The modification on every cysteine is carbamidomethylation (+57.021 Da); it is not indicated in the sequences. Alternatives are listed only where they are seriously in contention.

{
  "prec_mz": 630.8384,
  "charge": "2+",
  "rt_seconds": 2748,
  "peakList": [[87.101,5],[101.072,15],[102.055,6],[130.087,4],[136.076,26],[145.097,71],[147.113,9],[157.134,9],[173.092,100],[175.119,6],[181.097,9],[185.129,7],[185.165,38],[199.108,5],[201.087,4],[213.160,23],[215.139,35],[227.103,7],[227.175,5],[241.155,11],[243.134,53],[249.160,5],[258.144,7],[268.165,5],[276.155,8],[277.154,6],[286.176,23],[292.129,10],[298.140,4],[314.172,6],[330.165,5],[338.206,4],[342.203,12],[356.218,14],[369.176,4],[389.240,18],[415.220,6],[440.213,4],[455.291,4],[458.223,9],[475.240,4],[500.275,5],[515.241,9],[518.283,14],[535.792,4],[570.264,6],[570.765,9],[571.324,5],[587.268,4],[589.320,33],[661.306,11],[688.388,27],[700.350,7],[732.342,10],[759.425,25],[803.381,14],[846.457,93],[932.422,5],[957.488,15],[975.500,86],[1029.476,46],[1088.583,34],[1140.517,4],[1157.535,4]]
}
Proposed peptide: TAIESAVAELEK
ID confidence: 99%
Could also be: -
Modified residues: none
Chemical formula: C54H93N13O21
Precursor error: +1.1 ppm
Backbone bonds with an ion: 10 of 11
Source protein: Chaperone protein DnaK (dnaK, Q7N8Y4)
Location: 563-574
Protein's organism: Photorhabdus laumondii
Measured neutral mass: 1259.662 Da
Residues whose order the peaks leave open: T1-A2
Peak labels: 102.055 is imm(E), 130.087 is y1-NH3, 145.097 is a2, 147.113 is y1, 157.134 is int(AI-CO), 173.092 is b2, 185.129 is int(AI), 201.087 is int(AE), 215.139 is int(IE-CO), 243.134 is int(IE), 258.144 is y2-H2O, 268.165 is b3-H2O, 276.155 is y2, 286.176 is b3, 314.172 is int(AIE), 330.165 is int(IES), 389.240 is y3, 415.220 is b4, 500.275 is y4-H2O, 518.283 is y4, 535.792 is y10-H2O^2, 589.320 is y5, 688.388 is y6, 759.425 is y7, 846.457 is y8, 957.488 is y9-H2O, 975.500 is y9, 1088.583 is y10

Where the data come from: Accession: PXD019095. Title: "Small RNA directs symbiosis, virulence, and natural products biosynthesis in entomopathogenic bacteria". The sample comes from Photorhabdus laumondii. The proteins were cleaved with trypsin. Instrument used: Q Exactive.